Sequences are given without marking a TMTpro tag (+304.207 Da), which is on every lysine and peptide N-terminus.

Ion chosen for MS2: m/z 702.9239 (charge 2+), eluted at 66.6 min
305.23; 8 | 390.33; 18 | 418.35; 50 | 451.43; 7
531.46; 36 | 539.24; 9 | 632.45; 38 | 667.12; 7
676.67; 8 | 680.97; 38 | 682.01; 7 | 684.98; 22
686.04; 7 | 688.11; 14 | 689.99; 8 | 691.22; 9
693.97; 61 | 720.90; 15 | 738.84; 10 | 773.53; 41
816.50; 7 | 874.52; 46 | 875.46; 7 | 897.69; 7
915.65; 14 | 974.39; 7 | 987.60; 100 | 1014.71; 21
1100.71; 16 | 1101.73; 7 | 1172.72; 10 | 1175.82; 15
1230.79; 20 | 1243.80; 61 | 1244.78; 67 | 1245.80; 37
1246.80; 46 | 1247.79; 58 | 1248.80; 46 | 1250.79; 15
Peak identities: a1 (390.33); b1 (418.35); b2 (531.46); b3 (632.45); prec-18^2+ (693.97); y7 (773.53); b5 (816.50); y8 (874.52); y8 isotope (875.46); b6-18 (897.69); b6 (915.65); y9 (987.60); b7 (1014.71); b8 (1101.73); b9 (1230.79)
Leading candidate: LITPSVVSER
Match confidence: very high
Modifications: only the fixed ones
Chemical formula: C56[13C]7H110N14[15N]2O19
Calculated mass: 1403.8309 Da
Precursor error: +1.7 ppm
Matched intensity: 47%
Bond coverage: 8 of 9
Protein match: Small ribosomal subunit protein eS25 (RpS25, P48588)
Location: 66-75
Measured neutral mass: 1403.833 Da
Order not shown by the fragments: P4-S5

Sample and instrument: The sample derives from Drosophila melanogaster. The sample: material: larval brain; extract: streptavidin pull-down of biotinylated proteins. Enzyme used for proteolysis: trypsin. MS/MS on Orbitrap Fusion Lumos, fragmentation by CID. Fragment m/z values are accurate only to about 0.5.